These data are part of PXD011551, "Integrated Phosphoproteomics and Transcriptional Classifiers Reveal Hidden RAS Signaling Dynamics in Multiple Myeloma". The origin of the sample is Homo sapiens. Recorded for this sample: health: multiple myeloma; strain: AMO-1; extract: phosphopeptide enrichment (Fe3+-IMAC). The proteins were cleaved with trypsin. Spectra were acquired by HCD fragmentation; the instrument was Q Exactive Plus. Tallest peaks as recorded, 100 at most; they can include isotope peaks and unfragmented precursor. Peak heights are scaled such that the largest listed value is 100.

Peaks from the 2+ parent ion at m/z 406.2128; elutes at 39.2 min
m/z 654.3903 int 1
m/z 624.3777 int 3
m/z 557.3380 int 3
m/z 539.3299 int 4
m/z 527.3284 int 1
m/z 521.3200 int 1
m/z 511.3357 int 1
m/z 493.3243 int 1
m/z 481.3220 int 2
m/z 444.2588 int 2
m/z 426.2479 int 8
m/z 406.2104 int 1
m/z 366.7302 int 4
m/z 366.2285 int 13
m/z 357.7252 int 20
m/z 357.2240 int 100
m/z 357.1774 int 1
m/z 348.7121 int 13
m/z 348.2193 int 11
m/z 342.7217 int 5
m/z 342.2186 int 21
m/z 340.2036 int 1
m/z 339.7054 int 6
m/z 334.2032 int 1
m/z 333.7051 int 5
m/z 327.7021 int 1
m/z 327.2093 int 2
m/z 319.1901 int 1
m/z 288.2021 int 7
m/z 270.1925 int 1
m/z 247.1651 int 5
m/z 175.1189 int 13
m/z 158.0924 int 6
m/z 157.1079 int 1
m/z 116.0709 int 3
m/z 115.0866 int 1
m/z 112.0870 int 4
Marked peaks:
ion	m/z
prec-H3PO4 2+	357.2240
b(4)	342.2186
prec-H3PO4 2+ 13C	357.7252
y(1)	175.1189
y(1)-NH3	158.0924
b(6)-H3PO4	539.3299
Imm-R-NH3	112.0870
y(1)-H2O	157.1079
prec 2+	406.2104
Match: GKVGKS(ph)R (prob. 0.70); or something else (prob. 0.30)
Neutral mass: 810.411 Da